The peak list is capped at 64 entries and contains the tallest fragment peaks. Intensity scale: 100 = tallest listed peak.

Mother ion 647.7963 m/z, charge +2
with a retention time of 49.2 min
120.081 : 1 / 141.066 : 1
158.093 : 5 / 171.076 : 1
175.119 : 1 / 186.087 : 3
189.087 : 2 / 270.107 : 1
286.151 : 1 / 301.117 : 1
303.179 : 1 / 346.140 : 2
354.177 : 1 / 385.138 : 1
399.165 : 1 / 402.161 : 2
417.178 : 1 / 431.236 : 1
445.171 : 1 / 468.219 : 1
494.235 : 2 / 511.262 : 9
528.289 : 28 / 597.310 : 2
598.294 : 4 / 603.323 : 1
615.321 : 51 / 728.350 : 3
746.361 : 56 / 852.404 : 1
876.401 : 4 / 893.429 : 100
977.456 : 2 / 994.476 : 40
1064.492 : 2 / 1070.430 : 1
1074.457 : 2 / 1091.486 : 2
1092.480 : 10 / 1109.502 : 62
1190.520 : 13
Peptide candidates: {"NAN[Deamidated]TFMSPQQR": "confident"}
Modified residues: deamidation on N3
Molecular formula: C53H83N17O19S
Theoretical neutral mass: 1293.5772 Da
Mass error: +0.7 ppm
Identified fragments: 120.081: imm. F | 158.093: a2 | 175.119: y1 | 186.087: b2 | 286.151: y2-17 | 301.117: b3 | 303.179: y2 | 354.177: int PQQ | 385.138: b4-17 | 402.161: b4 | 431.236: y3 | 511.262: y4-17 | 528.289: y4 | 597.310: y5-18 | 598.294: y5-17 | 615.321: y5 | 728.350: y6-18 | 746.361: y6 | 876.401: y7-17 | 893.429: y7 | 977.456: y8-17 | 994.476: y8 | 1091.486: y9-18 | 1092.480: y9-17 | 1109.502: y9

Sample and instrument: The sample originates from Mus musculus. Sample conditions: strain: CBB6F1; material: mandible (dentary); genotype: wild type; treatment: post-mortem at 21 °C; time: 24 h post-mortem. Proteolysis: trypsin. Instrument for these spectra: Q Exactive.